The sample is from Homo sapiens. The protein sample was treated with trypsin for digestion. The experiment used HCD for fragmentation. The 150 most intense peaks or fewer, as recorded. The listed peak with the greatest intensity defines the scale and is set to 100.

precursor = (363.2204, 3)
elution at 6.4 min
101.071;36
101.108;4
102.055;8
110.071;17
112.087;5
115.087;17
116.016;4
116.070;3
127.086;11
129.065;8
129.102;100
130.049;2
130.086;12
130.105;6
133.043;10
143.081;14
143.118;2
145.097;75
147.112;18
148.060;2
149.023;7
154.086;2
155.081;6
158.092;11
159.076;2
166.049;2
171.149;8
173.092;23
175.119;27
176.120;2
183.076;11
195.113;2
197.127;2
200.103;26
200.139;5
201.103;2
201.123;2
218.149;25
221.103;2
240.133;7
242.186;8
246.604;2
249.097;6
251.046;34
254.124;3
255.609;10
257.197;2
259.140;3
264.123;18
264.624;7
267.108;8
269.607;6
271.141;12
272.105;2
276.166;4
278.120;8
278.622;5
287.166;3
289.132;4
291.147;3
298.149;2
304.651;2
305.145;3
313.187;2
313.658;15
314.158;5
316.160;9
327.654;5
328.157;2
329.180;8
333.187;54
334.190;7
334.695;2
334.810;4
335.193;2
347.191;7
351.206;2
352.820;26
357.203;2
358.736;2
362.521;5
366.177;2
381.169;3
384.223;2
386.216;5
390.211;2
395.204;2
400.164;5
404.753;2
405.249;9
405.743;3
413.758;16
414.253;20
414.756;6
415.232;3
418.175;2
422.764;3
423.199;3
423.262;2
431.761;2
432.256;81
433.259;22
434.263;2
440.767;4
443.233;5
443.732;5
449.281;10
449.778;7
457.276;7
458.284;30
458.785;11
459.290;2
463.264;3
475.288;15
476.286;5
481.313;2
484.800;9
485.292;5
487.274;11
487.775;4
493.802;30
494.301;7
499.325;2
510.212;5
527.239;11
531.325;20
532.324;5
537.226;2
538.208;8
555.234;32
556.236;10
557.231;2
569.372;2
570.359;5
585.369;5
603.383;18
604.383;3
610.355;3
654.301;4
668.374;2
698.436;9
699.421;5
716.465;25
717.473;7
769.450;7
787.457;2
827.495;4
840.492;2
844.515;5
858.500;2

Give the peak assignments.
| m/z | ion |
|---|---|
| 101.071 | immonium Q |
| 101.108 | immonium K |
| 102.055 | immonium E |
| 129.102 | y1-H2O |
| 130.086 | y1-NH3 |
| 130.105 | y1-H2O 13C |
| 145.097 | a2 |
| 147.112 | y1 |
| 155.081 | b2-H2O |
| 173.092 | b2 |
| 200.139 | y2-H2O |
| 201.123 | y2-NH3 |
| 218.149 | y2 |
| 271.141 | int AAQ |
| 313.187 | int AQL |
| 329.180 | y3-H2O |
| 347.191 | y3 |
| 358.736 | y6^2+ |
| 384.223 | int AAQL |
| 413.758 | y7-H2O^2+ |
| 414.253 | y7-NH3^2+ |
| 414.756 | y7-NH3^2+ 13C |
| 422.764 | y7^2+ |
| 423.262 | y7^2+ 13C |
| 449.281 | y8-H2O^2+ |
| 457.276 | y4-H2O |
| 458.284 | y8^2+ |
| 458.785 | y8^2+ 13C |
| 459.290 | y8^2+ 13C2 |
| 475.288 | y4 |
| 484.800 | y9-H2O^2+ |
| 485.292 | y9-NH3^2+ |
| 493.802 | y9^2+ |
| 494.301 | y9^2+ 13C |
| 499.325 | int LKKE |
| 585.369 | y5-H2O |
| 603.383 | y5 |
| 604.383 | y5 13C |
| 716.465 | y6 |
| 717.473 | y6 13C |
| 827.495 | y7-NH3 |
| 844.515 | y7 |

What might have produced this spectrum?
1) TAAQLKKEAK | 99%

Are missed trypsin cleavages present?
Cleavage was missed after K6 and K7, for a total of 2.